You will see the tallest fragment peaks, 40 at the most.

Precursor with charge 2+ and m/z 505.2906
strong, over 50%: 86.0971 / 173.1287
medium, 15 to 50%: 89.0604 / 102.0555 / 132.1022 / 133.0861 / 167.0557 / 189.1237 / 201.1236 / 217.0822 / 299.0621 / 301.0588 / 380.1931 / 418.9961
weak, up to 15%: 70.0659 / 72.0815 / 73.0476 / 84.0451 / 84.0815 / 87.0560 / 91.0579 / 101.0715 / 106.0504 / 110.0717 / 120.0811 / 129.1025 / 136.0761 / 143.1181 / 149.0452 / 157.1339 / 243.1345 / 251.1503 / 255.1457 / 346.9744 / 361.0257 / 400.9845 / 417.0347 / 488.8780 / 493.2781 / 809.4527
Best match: TVPGPGALQGL
Confidence: 40%
Lower-ranked matches: SLIEHLQGL 15%
More than one sequence is compatible with the scan.
Peak labels, taking the likeliest candidate:
86.0971 imm(L/I)
173.1287 a(2)
132.1022 y(1)
201.1236 b(2)
189.1237 y(2)
380.1931 internal-PGPGA
72.0815 imm(V)
70.0659 imm(P)
84.0451 imm(Q-NH3)
101.0715 imm(Q)
493.2781 internal-PGPGAL
809.4527 y(9)

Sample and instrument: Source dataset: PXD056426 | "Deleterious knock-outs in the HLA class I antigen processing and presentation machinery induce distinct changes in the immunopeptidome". Taxonomy: Homo sapiens. Experimental condition: strain: HAP1; material: cultured cells; extract: HLA class I immunopeptides (W6/32 immunoprecipitation). Prep note: protease digestion skipped. MS/MS on Q Exactive HF, fragmentation by HCD.